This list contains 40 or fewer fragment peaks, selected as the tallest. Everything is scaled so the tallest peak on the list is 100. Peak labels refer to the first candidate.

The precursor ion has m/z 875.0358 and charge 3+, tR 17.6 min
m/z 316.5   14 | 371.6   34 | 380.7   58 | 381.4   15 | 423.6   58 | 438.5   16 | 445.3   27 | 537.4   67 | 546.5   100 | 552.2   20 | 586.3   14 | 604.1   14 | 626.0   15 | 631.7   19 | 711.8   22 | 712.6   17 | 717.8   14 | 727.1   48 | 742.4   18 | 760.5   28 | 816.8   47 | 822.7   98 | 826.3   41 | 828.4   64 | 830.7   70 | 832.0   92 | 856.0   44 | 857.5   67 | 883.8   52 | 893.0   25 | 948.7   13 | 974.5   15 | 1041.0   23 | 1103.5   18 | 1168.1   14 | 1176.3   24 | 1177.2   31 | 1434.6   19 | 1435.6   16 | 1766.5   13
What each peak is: {"y4": 445.3, "y6(2+) +GE": 316.5, "y7 +E": 760.5, "y7(2+)": 380.7, "y8(2+) +D": 438.5, "y10(2+) +S[Phospho]E": 586.3, "b5(2+)": 423.6, "b6 +E": 974.5, "b7 +E": 1103.5, "b8(2+) +F": 626.0, "b10(2+) +SD": 727.1, "y7-H2O": 742.4, "y8-H2O": 857.5, "y10-H3PO4(2+)": 537.4, "y13-H3PO4(2+)": 711.8, "b4-H2O": 712.6, "b10-H2O(2+)": 717.8, "b12-H3PO4(2+)": 826.3, "b13-H3PO4(2+)": 883.8, "b16-H3PO4(2+)": 1041.0, "b19-H3PO4(2+)": 1176.3}
Candidate: [TMT6plex]-RIAC[Carbamidomethyl]DEEFSDS[Phospho]EDEGEGGRR
Conf.: 0.75
Alternatives: [TMT6plex]-RIAC[Carbamidomethyl]DEEFS[Phospho]DSEDEGEGGRR (0.25)
Positional isomers that this scan does not fully resolve.
Neutral mass: 2622.086 Da

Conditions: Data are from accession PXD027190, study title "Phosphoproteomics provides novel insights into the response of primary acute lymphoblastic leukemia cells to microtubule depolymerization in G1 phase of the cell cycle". Organism: Homo sapiens. Experimental condition: strain: ALL-5 primary acute lymphoblastic leukemia cells; material: cells (G1 phase, elutriated); health: acute lymphoblastic leukemia; medium: Iscove's Modified Dulbecco's Medium with supplements; extract: phosphopeptide enriched (TiO2 and Fe-NTA). For digestion, trypsin was used. Instrument | Orbitrap Fusion Lumos. The fragment scans are low resolution (about ±0.5 m/z).